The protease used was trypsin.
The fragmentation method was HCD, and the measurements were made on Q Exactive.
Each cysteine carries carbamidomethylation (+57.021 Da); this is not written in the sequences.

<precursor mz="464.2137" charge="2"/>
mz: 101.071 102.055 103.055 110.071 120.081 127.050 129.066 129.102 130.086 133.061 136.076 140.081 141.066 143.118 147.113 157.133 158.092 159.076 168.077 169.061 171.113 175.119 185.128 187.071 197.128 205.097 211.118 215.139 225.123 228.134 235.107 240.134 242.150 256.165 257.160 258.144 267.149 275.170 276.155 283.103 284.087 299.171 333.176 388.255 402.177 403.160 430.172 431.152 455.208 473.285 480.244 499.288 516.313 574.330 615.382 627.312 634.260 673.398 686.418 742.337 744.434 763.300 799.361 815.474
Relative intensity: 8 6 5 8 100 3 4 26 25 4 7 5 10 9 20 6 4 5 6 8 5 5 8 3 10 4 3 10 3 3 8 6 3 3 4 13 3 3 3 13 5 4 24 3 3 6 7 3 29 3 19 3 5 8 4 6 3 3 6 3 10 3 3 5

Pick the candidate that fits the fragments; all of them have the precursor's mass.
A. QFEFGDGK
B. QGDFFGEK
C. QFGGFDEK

B fits best. Matched b and y ions: 2 for A, 7 for B and 3 for C.

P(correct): 0.99
Peaks accounted for: a1 101.071, E immonium 102.055, F immonium 120.081, y1-H2O 129.102, y1-NH3 130.086, y1 147.113, a2 158.092, internal GE-CO 159.076, b2-H2O 168.077, b2-NH3 169.061, internal GE 187.071, internal FG 205.097, y2-H2O 258.144, y2 276.155, b3-H2O 283.103, b3-NH3 284.087, y3 333.176, b4-H2O 430.172, b4-NH3 431.152, precursor-H2O^2 455.208, y4 480.244, y5 627.312, b6-H2O 634.260, y6 742.337, b7-H2O 763.300, y7 799.361
Looks chimeric with: ELAVQIQK [z=2] - y2 275.170, y3 388.255, y4 516.313, y5 615.382, y6 686.418